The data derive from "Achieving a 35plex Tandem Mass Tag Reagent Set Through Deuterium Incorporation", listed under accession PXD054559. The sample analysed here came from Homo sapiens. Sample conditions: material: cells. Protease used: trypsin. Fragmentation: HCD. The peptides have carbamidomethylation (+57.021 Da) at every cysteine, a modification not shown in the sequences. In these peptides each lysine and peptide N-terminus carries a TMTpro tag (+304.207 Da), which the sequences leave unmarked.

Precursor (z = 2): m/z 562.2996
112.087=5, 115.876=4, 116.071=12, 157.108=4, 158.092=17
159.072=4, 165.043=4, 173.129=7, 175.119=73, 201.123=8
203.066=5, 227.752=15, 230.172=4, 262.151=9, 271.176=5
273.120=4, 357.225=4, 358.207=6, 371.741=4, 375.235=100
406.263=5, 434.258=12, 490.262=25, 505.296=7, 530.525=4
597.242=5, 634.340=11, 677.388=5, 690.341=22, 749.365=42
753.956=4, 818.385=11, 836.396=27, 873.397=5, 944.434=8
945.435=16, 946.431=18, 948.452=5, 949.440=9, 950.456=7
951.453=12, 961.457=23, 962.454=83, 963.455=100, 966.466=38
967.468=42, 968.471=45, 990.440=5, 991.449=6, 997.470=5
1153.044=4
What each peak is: Imm-R-NH3 (112.087) | y1-H2O (157.108) | y1-NH3 (158.092) | int. SL-CO (173.129) | y1 (175.119) | int. SL (201.123) | int. DS (203.066) | y2-NH3 (271.176) | y3-H2O (357.225) | y3-NH3 (358.207) | y3 (375.235) | a1 (406.263) | b1 (434.258) | y4 (490.262) | b2 (505.296) | b3 (634.340) | y6 (690.341) | b4 (749.365) | b5-H2O (818.385) | b5 (836.396)
Ranked matches:
1. EAEDSLR (99%)
Modified residues: only the fixed ones | Monoisotopic mass: 1122.5842 Da | Precursor error: +0.4 ppm | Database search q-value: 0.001 | Protein match: Asparagine--tRNA ligase, cytoplasmic (NARS1, O43776) | Species: Homo sapiens | Order not shown by the fragments: none